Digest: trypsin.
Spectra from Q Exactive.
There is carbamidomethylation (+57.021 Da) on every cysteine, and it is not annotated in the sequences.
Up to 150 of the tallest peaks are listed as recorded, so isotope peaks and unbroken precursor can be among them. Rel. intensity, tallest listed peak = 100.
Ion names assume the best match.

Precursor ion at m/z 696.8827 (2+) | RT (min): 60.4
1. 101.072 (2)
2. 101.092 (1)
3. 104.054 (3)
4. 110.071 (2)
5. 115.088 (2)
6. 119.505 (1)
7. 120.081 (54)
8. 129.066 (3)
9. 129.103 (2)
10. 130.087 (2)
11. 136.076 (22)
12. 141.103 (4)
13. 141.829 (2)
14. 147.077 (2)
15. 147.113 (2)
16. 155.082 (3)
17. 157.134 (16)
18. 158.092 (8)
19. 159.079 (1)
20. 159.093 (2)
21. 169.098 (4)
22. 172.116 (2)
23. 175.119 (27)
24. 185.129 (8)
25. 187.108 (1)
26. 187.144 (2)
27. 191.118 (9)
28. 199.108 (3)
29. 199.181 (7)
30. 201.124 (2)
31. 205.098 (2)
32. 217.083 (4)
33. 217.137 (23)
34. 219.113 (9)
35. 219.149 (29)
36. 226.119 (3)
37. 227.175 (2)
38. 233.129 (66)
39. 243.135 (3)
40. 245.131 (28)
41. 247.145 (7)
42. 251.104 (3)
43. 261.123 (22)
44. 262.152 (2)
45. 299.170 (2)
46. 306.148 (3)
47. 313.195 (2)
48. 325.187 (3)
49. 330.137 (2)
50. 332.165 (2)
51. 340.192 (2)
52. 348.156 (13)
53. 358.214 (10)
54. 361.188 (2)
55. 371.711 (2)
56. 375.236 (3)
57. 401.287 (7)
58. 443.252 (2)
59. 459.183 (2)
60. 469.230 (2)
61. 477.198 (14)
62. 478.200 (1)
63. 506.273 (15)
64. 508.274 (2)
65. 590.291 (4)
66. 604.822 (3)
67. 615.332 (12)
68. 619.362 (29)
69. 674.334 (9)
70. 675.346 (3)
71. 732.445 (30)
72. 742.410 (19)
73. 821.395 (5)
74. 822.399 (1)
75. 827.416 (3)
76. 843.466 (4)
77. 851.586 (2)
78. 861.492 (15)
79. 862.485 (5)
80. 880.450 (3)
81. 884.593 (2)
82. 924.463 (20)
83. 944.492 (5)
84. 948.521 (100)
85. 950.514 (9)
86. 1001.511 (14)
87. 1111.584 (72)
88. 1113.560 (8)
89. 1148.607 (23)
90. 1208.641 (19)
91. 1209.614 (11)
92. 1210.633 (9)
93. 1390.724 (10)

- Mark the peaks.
  104.054 → imm M
136.076 → imm Y
141.103 → internal AP-CO
157.134 → a2
158.092 → y1-NH3
169.098 → internal AP
175.119 → y1
185.129 → b2
199.181 → internal IL-CO
201.124 → internal LS
217.083 → internal SE
217.137 → internal LM-CO
227.175 → internal IL
233.129 → internal PY-CO
243.135 → internal EI
245.131 → internal LM
251.104 → internal YS
261.123 → internal PY
262.152 → y2
332.165 → internal MLS
348.156 → internal PYS
358.214 → y3-NH3
375.236 → y3
443.252 → internal SEIL
477.198 → internal PYSE
478.200 → internal PYSE M+1
506.273 → y4
604.822 → y10^2+
619.362 → y5
732.445 → y6
861.492 → y7
948.521 → y8
1111.584 → y9
1208.641 → y10

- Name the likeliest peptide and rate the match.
  IAPYSEILMLSR, 0.99

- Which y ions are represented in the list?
  y1, y2, y3, y4, y5, y6, y7, y8, y9 and y10.

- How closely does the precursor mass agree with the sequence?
  The error is +1.8 ppm relative to the theoretical m/z of 696.8814.

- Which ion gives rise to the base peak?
  The signal at m/z 948.521 is annotated y8: the last 8 residues (SEILMLSR), charge 1+.